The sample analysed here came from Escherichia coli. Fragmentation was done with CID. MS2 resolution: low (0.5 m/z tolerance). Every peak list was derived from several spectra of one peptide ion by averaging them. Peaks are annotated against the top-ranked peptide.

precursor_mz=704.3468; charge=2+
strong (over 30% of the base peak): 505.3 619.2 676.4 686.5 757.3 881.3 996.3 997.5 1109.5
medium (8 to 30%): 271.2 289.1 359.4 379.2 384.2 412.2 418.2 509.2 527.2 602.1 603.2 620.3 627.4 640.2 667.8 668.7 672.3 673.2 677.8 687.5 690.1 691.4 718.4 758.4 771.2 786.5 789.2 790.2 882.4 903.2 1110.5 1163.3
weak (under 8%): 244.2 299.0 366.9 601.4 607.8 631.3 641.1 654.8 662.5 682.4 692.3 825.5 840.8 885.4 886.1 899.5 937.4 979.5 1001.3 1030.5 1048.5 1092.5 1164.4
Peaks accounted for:
  289.1 y2
  418.2 y3
  505.3 y4
  619.2 y5
  718.4 y6
  881.3 y7
  996.3 y8
  1109.5 y9
  640.2 y11++
  299.0 b4
  412.2 b5
  527.2 b6
  690.1 b7
  789.2 b8
  903.2 b9
  602.1 y5-NH3
  1092.5 y9-NH3
  631.3 y11-H2O++
  509.2 b6-H2O
  672.3 b7-H2O
  771.2 b8-H2O
  885.4 b9-H2O
  384.2 a5
  271.2 a4 or y2-H2O
  620.3 y5 13C
  790.2 b8 13C
  882.4 y7 13C
  1110.5 y9 13C
Possible sequences: {"GAGLLDYVNSENR": "very strong"}
Calculated monoisotopic mass: 1406.6790 Da
Share of listed intensity explained: 60%
Bond coverage: 9 of 12
Protein: Formate dehydrogenase, nitrate-inducible, major subunit (fdnG, P24183)
Position in protein: 95-107
Organism: Escherichia coli